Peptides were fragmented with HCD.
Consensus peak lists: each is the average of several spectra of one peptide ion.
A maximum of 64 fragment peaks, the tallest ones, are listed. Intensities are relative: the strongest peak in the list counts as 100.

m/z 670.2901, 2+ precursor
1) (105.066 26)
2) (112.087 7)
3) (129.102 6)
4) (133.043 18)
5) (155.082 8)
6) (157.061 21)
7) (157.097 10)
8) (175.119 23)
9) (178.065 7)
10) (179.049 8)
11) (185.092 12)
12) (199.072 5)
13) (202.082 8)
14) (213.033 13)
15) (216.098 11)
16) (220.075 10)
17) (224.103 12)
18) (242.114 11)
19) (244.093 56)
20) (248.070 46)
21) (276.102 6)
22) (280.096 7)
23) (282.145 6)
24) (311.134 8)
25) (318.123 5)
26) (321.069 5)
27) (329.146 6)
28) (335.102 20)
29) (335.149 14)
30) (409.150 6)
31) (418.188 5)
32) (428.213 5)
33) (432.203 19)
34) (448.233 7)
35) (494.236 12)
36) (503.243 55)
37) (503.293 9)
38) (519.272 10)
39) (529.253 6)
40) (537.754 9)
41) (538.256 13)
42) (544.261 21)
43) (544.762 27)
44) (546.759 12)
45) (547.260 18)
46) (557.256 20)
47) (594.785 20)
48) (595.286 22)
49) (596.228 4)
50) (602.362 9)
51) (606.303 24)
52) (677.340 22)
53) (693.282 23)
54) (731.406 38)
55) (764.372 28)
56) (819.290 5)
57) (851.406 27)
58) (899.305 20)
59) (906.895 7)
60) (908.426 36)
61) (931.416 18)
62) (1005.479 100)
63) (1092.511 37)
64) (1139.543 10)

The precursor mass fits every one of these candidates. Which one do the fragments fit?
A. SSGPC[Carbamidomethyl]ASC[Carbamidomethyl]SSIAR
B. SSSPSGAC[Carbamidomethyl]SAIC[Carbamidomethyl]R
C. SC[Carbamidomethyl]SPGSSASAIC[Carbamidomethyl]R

C, that is, SC[Carbamidomethyl]SPGSSASAIC[Carbamidomethyl]R. b and y ion matches: 3 for A, 5 for B and 15 for C.

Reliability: confident
Identified fragments:
| m/z | ion |
|---|---|
| 112.087 | imm R-NH3 |
| 133.043 | imm C(cam) |
| 155.082 | int PG |
| 157.097 | int SP-CO |
| 175.119 | y1 |
| 185.092 | int SP |
| 220.075 | a2 |
| 224.103 | int SPG-H2O |
| 242.114 | int SPG |
| 248.070 | b2 |
| 318.123 | y2-NH3 |
| 329.146 | int SPGS |
| 335.102 | b3 |
| 335.149 | y2 |
| 448.233 | y3 |
| 494.236 | y10-H2O(2+) |
| 503.243 | y10(2+) |
| 519.272 | y4 |
| 537.754 | y11-H2O(2+) |
| 546.759 | y11(2+) |
| 606.303 | y5 |
| 677.340 | y6 |
| 764.372 | y7 |
| 851.406 | y8 |
| 908.426 | y9 |
| 1005.479 | y10 |
| 1092.511 | y11 |